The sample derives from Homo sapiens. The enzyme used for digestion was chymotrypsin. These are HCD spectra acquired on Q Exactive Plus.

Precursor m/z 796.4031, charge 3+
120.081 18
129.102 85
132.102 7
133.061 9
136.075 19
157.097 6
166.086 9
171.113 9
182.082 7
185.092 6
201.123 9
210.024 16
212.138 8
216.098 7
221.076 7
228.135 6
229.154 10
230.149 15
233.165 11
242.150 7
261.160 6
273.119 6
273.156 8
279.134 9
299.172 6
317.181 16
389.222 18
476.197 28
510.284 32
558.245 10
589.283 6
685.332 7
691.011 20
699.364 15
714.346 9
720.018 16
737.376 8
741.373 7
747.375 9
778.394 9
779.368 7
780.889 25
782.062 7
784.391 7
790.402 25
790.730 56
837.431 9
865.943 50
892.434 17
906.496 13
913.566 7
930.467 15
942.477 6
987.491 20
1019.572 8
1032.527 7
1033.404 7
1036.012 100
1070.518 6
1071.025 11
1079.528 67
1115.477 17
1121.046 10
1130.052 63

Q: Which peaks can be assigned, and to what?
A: imm F 120.081 | int(SP-CO) 157.097 | y1 166.086 | int(GL) 171.113 | int(SP) 185.092 | int(LS) 201.123 | b2-H2O 212.138 | b2 230.149 | b3-H2O 299.172 | b3 317.181 | y6^2+ 389.222 | y8^2+ 510.284 | y19^3+ 691.011 | b7 714.346 | y20^3+ 720.018 | y13^2+ 737.376 | b15^2+ 741.373 | y14^2+ 780.889 | prec-H2O^3+ 790.402 | prec-NH3^3+ 790.730 | y15^2+ 837.431 | y16^2+ 865.943 | y17^2+ 930.467 | y18^2+ 987.491 | y8 1019.572 | y19^2+ 1036.012 | y20-H2O^2+ 1070.518 | y20-NH3^2+ 1071.025 | y20^2+ 1079.528 | y21-H2O^2+ 1121.046 | y21^2+ 1130.052

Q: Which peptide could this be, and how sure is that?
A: KTSPNEGLSGNPADLERREAVF
Confidence: confident, 99%